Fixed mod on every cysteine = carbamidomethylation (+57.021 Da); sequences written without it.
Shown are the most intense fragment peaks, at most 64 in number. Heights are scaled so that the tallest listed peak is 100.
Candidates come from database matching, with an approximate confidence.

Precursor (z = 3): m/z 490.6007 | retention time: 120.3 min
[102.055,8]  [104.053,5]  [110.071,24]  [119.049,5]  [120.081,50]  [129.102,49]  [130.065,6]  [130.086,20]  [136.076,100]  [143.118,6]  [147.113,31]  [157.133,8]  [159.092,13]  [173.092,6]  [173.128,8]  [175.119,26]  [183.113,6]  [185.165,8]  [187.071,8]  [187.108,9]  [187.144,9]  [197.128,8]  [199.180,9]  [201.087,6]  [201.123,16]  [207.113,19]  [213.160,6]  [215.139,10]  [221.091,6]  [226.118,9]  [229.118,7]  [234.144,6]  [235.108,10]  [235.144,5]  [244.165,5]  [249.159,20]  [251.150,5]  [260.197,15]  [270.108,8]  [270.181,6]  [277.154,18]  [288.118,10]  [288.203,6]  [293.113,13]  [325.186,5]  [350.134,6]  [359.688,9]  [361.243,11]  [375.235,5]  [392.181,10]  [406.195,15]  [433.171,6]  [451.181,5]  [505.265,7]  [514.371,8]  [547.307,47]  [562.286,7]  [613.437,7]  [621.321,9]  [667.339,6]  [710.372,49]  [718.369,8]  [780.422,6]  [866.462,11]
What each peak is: y1 +K = 147.113 | y2 +I = 260.197 | y3 +T = 361.243 | y5 +GE = 547.307 | y6 +Y = 710.372 | y8 +GV = 866.462 | b2 +LY = 277.154 | b3 +E = 406.195 | b4 +V = 505.265 | y1-H2O = 129.102 | y1-NH3 = 130.086 | a2 = 249.159 | int(GET-H2O) = 270.108 | int(GET) = 288.118 | int(YGE) = 350.134 | int(YEV) = 392.181 | int(YGET) = 451.181 | Imm-E = 102.055 | Imm-Y = 136.076
Rank 1: LYEVVGVYGETIK, probability 0.99
PTMs: none | Chemical formula: C69H108N14O21 | Share of listed intensity explained: 51% | Bonds covered: 9 of 12 | Observed mass: 1468.780 Da | Stretches of unproven order: L1-Y2, G6-V7, G9-E10

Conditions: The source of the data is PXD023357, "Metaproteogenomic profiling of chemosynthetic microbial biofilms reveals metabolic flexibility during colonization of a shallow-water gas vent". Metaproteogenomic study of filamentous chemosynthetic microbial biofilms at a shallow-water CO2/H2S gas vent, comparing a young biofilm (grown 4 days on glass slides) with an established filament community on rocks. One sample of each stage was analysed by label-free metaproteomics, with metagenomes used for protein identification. Digest: trypsin.